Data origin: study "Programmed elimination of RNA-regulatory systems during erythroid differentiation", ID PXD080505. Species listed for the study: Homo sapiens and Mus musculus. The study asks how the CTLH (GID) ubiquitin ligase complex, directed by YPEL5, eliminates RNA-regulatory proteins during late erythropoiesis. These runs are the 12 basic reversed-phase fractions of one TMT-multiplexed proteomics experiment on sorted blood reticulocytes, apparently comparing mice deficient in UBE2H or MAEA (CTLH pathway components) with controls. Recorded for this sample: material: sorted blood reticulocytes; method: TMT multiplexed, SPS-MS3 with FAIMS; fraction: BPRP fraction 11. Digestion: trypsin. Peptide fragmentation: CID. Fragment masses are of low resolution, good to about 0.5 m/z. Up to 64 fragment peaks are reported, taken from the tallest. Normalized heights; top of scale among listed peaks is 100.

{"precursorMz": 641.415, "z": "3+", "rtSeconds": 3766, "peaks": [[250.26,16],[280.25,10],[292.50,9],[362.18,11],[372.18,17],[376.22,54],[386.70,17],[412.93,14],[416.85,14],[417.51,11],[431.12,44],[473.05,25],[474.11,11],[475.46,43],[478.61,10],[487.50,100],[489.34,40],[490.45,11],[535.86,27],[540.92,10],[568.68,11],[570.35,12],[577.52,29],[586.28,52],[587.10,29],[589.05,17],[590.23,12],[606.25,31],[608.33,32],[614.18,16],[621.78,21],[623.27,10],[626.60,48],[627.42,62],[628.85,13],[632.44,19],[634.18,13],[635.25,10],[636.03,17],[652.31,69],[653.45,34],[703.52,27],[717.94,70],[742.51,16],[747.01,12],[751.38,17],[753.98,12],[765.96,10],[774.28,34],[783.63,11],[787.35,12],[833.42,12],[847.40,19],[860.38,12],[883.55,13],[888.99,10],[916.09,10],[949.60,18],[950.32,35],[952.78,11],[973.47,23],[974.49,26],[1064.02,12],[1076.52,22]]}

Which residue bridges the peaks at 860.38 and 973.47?
It works out to 113.09, which fits leucine or isoleucine (L/I) (residue mass 113.08).

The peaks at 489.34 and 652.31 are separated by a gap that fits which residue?
A residue mass of 163.06, that of tyrosine (Y), matches the observed gap of 162.97.

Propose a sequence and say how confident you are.
(tmt)-K(tmt)VSSLPTVYLK(tmt)
Assignment confidence: almost certain, 99%

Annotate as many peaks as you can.
376.22: y1
431.12: b4++
475.46: y6++
487.50: b5++
489.34: y2
490.45: y2 M+1
535.86: b6++
586.28: b7++
636.03: b8++
652.31: y3
653.45: y3 M+1
717.94: b9++
751.38: y4
774.28: b10++
860.38: b4
949.60: y6
973.47: b5